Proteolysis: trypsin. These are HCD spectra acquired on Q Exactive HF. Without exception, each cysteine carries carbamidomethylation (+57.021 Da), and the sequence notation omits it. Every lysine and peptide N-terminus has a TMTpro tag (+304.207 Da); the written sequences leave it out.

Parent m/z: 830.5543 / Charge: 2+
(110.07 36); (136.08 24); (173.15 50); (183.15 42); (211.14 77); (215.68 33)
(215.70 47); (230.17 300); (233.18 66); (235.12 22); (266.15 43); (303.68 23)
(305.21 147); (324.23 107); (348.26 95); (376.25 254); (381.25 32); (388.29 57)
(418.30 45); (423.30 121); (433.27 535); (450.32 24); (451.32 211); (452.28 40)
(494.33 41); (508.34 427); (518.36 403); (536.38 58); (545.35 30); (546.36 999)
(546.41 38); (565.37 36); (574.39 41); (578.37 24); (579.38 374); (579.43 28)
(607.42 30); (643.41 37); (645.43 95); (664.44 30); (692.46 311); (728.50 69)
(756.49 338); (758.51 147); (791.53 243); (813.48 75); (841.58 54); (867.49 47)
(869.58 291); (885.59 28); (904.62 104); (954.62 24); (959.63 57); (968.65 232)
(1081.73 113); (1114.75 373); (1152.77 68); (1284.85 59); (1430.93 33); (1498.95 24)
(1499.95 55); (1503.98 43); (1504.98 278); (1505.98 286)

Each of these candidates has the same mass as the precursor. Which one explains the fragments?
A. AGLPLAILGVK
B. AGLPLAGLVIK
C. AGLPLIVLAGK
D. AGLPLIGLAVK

Result: C, AGLPLIVLAGK. Matches (b and y ions) = 10 for A, 9 for B, 17 for C and 11 for D.

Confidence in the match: 99%
Ions assigned:
y1 +K	451.32
y2 +G	508.34
y3 +A	579.38
y4 +L	692.46
y5 +V	791.53
y6 +I	904.62
y8 +PL	1114.75
y10 +GL	1284.85
b1 +A	376.25
b2 +G	433.27
b3 +L	546.36
b4 +P	643.41
b5 +L	756.49
b6 +I	869.58
b7 +V	968.65
b8 +L	1081.73
b9 +A	1152.77
a1	348.26
a3	518.36
a5	728.50
a6	841.58
LP-CO internal	183.15
LP internal	211.14
LPL internal	324.23
GLPL internal	381.25
PLIV internal	423.30
PLIVL internal	536.38
PLIVLA internal	607.42
tag ion	305.21